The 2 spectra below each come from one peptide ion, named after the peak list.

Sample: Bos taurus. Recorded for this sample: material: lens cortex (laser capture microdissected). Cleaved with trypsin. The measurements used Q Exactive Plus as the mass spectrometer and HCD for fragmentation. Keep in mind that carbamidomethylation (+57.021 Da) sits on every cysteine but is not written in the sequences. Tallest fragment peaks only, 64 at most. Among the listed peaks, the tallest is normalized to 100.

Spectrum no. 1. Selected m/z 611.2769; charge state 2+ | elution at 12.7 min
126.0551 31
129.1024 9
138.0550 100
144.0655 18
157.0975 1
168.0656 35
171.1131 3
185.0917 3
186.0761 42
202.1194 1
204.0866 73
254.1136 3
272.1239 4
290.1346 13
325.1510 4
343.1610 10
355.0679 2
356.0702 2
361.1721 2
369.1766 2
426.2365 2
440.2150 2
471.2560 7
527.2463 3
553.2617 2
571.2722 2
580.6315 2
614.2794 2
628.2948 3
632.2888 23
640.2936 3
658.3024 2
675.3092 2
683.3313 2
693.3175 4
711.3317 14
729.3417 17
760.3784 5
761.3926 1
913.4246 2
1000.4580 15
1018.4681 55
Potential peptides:
1. EEKPSSAPSS and O-linked sugar of composition HexNAc1 (+203.079 Da), position not fixed by the fragments | 90%
Fragment ions:
126.0551 31 ?
129.1024 9 ?
138.0550 100 HexNAc fragment
144.0655 18 HexNAc fragment
157.0975 1 internal-PS-CO
168.0656 35 HexNAc-2H2O
171.1131 3 ?
185.0917 3 internal-PS
186.0761 42 HexNAc-H2O
202.1194 1 ?
204.0866 73 HexNAc
254.1136 3 ?
272.1239 4 y(3)-H2O
290.1346 13 y(3)
325.1510 4 ?
343.1610 10 y(4)-H2O
355.0679 2 ?
356.0702 2 ?
361.1721 2 y(4)
369.1766 2 b(3)-H2O
426.2365 2 ?
440.2150 2 internal-PSSAP
471.2560 7 ?
527.2463 3 internal-PSSAPS
553.2617 2 b(5)-H2O
571.2722 2 b(5)
580.6315 2 ?
614.2794 2 y(7)-H2O
628.2948 3 ?
632.2888 23 y(7)
640.2936 3 b(6)-H2O
658.3024 2 b(6)
675.3092 2 ?
683.3313 2 ?
693.3175 4 ?
711.3317 14 b(7)-H2O
729.3417 17 b(7)
760.3784 5 y(8)
761.3926 1 ?
913.4246 2 b(9)
1000.4580 15 ?
1018.4681 55 Y0

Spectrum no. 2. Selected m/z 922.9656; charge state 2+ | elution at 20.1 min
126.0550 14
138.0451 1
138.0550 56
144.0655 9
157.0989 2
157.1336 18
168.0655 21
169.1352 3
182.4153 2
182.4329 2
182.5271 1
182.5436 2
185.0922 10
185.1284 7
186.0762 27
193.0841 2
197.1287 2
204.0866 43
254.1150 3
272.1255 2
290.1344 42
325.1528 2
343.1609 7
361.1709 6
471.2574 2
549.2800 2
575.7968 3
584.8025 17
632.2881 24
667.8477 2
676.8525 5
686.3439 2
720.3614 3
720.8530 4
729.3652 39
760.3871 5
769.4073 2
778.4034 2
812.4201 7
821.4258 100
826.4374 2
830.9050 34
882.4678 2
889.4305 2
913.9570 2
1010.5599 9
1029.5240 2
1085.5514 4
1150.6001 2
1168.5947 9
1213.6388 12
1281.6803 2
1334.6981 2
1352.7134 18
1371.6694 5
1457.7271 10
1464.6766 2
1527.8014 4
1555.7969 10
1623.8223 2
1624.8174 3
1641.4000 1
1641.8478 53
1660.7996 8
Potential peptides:
1. AIPVSREEKPSSAPSS and O-linked sugar of composition HexNAc1 (+203.079 Da), position not fixed by the fragments | 90%
Fragment ions:
126.0550 14 ?
138.0451 1 ?
138.0550 56 HexNAc fragment
144.0655 9 HexNAc fragment
157.0989 2 internal-PS-CO
157.1336 18 a(2)
168.0655 21 HexNAc-2H2O
169.1352 3 internal-PV-CO
182.4153 2 ?
182.4329 2 ?
182.5271 1 ?
182.5436 2 ?
185.0922 10 internal-PS
185.1284 7 b(2)
186.0762 27 HexNAc-H2O
193.0841 2 y(2)
197.1287 2 internal-PV
204.0866 43 HexNAc
254.1150 3 ?
272.1255 2 y(3)-H2O
290.1344 42 y(3)
325.1528 2 ?
343.1609 7 y(4)-H2O
361.1709 6 y(4)
471.2574 2 ?
549.2800 2 ?
575.7968 3 ?
584.8025 17 ?
632.2881 24 y(7)
667.8477 2 b(13)-H2O²⁺
676.8525 5 b(13)²⁺
686.3439 2 ?
720.3614 3 y(14)-H2O²⁺
720.8530 4 y(14)-NH3²⁺
729.3652 39 y(14)²⁺
760.3871 5 y(8)
769.4073 2 ?
778.4034 2 ?
812.4201 7 ?
821.4258 100 Y0²⁺
826.4374 2 ?
830.9050 34 ?
882.4678 2 b(8)
889.4305 2 y(9)
913.9570 2 ?
1010.5599 9 b(9)
1029.5240 2 ?
1085.5514 4 ?
1150.6001 2 ?
1168.5947 9 ?
1213.6388 12 ?
1281.6803 2 b(12)
1334.6981 2 b(13)-H2O
1352.7134 18 b(13)
1371.6694 5 ?
1457.7271 10 y(14)
1464.6766 2 ?
1527.8014 4 ?
1555.7969 10 ?
1623.8223 2 ?
1624.8174 3 ?
1641.4000 1 ?
1641.8478 53 Y0
1660.7996 8 ?